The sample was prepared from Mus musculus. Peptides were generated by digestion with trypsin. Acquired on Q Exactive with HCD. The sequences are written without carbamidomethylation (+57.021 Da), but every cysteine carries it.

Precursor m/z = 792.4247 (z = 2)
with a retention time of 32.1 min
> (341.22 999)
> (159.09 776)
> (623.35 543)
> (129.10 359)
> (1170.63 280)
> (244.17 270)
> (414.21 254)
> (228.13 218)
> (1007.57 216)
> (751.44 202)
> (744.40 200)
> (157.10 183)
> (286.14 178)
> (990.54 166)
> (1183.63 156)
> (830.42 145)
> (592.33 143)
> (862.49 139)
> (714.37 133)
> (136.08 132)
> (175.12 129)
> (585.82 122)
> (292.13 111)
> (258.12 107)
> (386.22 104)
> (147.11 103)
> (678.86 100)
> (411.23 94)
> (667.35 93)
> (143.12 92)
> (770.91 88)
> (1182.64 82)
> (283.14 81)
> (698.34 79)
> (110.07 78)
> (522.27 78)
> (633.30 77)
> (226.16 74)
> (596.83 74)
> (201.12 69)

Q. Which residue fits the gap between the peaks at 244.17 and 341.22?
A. Between the peaks lies a gap of 97.05, matching proline (P), for which the residue mass is 97.05.

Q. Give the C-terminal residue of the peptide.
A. K (lysine).

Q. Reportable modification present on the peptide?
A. Yes. The peptide carries the following: carbamylation on the N-terminus.

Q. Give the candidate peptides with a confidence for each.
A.
1) [Carbamyl]-LSWFQQKPGQPPK (highly likely)

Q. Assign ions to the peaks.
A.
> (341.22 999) y3
> (159.09 776) immonium W
> (623.35 543) y6
> (129.10 359) a1
> (1170.63 280) none
> (244.17 270) y2
> (414.21 254) none
> (228.13 218) none
> (1007.57 216) y9
> (751.44 202) y7
> (744.40 200) none
> (157.10 183) b1
> (286.14 178) none
> (990.54 166) y9-NH3
> (1183.63 156) none
> (830.42 145) none
> (592.33 143) none
> (862.49 139) none
> (714.37 133) y12^2
> (136.08 132) none
> (175.12 129) none
> (585.82 122) none
> (292.13 111) none
> (258.12 107) none
> (386.22 104) none
> (147.11 103) y1
> (678.86 100) none
> (411.23 94) internal QKPG
> (667.35 93) none
> (143.12 92) none
> (770.91 88) none
> (1182.64 82) none
> (283.14 81) internal PGQ
> (698.34 79) none
> (110.07 78) none
> (522.27 78) none
> (633.30 77) none
> (226.16 74) y2-H2O
> (596.83 74) none
> (201.12 69) none

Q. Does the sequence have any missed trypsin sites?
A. None were missed.

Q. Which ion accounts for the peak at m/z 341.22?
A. The ion observed at m/z 341.22 is y3. It represents the last 3 residues (PPK), charge 1+.

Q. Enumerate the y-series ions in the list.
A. y1, y2, y3, y6, y7, y9 and y12.

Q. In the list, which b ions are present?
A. b1.